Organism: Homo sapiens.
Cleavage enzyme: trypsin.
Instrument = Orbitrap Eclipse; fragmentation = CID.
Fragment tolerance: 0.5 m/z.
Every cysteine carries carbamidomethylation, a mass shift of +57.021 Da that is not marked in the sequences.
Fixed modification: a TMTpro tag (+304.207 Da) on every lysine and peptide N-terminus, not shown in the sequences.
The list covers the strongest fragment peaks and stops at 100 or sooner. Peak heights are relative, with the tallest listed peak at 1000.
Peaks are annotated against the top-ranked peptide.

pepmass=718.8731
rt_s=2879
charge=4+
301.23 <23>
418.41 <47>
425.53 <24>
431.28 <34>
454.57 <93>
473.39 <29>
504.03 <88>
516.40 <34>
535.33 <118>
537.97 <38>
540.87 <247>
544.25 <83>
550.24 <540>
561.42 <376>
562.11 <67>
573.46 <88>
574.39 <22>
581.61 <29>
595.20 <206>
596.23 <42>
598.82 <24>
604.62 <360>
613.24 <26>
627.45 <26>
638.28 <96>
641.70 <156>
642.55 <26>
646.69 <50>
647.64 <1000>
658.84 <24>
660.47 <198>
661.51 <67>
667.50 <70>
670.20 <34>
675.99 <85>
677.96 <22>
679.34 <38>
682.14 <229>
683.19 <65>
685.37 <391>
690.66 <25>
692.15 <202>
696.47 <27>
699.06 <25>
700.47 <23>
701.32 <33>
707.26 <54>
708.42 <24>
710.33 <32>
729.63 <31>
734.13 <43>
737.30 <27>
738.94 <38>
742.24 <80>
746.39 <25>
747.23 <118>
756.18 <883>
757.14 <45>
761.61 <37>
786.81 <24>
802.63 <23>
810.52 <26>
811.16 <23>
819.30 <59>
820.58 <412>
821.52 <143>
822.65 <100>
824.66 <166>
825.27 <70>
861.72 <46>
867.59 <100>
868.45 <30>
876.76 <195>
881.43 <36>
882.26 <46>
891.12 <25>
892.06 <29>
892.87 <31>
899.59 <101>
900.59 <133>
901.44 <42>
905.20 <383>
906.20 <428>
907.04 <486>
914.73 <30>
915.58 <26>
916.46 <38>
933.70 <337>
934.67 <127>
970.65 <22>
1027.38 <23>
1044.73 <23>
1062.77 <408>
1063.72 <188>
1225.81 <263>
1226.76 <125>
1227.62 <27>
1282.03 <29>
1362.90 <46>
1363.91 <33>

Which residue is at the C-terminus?
The residue is arginine (R).

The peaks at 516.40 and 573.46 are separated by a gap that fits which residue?
A difference of 57.06 is observed; it matches glycine (G), residue mass 57.02.

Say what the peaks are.
516.40: y4
573.46: y5 +G
660.47: y6 +S
820.58: y7 +C
933.70: y8 +L
1062.77: y9 +E
1225.81: y10 +Y
1362.90: y11 +H
682.14: y11++
876.76: y14++ +CTQ
418.41: b1 +I
454.57: b3++ +GK
504.03: b4++ +V
561.42: b5++ +D
1282.03: b6 +C
641.70: b6++
692.15: b7++ +T
756.18: b8++ +Q
550.24: b9+++ +H
906.20: b10++ +Y
647.64: b11+++ +E
1027.38: b12++ +L
685.37: b12+++
900.59: b18+++
604.62: b10+++ or y10-H2O++
824.66: b9++ or b16+++
867.59: b17+++ or y14-H2O++
574.39: y5 M+1
661.51: y6 M+1
821.52: y7 M+1
934.67: y8 M+1
1063.72: y9 M+1
1226.76: y10 M+1
1363.91: y11 M+1

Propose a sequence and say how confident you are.
IGKVDCTQHYELCSGNQVR 99%

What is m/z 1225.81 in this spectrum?
The annotation at m/z 1225.81 is y10, which stands for the last 10 residues (YELCSGNQVR), charge 1+.

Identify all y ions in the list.
y4, y5, y6, y7, y8, y9, y10, y11 and y14.

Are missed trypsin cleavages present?
1; cleavage was missed after K3.

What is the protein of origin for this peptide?
Thioredoxin domain-containing protein 5 (TXNDC5, Q8NBS9), residues 242 to 260.